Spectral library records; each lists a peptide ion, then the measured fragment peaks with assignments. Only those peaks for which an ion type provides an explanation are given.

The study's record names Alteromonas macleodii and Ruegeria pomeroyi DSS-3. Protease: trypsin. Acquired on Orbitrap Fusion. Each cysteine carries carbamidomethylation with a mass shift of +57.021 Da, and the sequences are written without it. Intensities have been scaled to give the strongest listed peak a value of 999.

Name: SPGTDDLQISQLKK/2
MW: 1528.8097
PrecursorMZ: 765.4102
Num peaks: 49
155.081 148 int. PG
157.097 999 a2
185.091 518 b2
216.098 228 int. SQ
224.102 230 b3-H2O
242.113 407 b3
242.149 129 int. LQ
242.186 201 int. LK
256.129 138 int. PGT
257.197 109 y2-H2O
275.208 606 y2
315.166 53 a4
325.151 225 b4-H2O
329.181 246 int. QIS
332.108 56 int. TDD
343.161 269 b4
357.175 66 int. DLQ
371.155 393 int. PGTD
388.293 255 y3
440.174 201 b5-H2O
442.267 70 int. LQIS
458.187 183 b5
486.180 230 int. PGTDD
516.350 169 y4
555.200 210 b6-H2O
573.211 251 b6
603.383 716 y5
644.853 63 y11++
658.303 58 a7
668.294 150 b7-H2O
673.365 171 y12++
686.303 152 b7
713.384 190 y13-NH3++
716.468 441 y6
721.895 698 y13++
756.407 275 prec-H2O++
756.909 320 prec-NH3++
796.340 64 b8-H2O
814.358 331 b8
827.500 193 y7-NH3
844.523 407 y7
909.426 60 b9-H2O
927.436 150 b9
957.609 476 y8
1072.637 340 y9
1187.667 572 y10
1255.624 57 b12
1288.702 305 y11
1345.735 735 y12
Assignment confidence: secure

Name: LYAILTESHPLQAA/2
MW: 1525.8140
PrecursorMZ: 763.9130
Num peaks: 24
157.133 143 int. AI-CO
161.092 39 y2
185.129 114 int. AI
199.181 54 int. IL-CO
215.139 44 int. LT
227.176 65 int. IL
249.159 899 a2
271.139 78 y3-H2O
277.154 983 b2
289.150 56 y3
298.211 74 int. AIL
339.202 143 int. PLQ
348.191 999 b3
410.240 76 int. PLQA
433.279 121 a4
455.187 112 int. TESH
461.276 161 b4
499.287 336 y5
636.347 63 y6
723.377 110 y7
953.467 252 y9
1066.552 311 y10
1179.636 104 y11
1250.672 135 y12
Assignment confidence: secure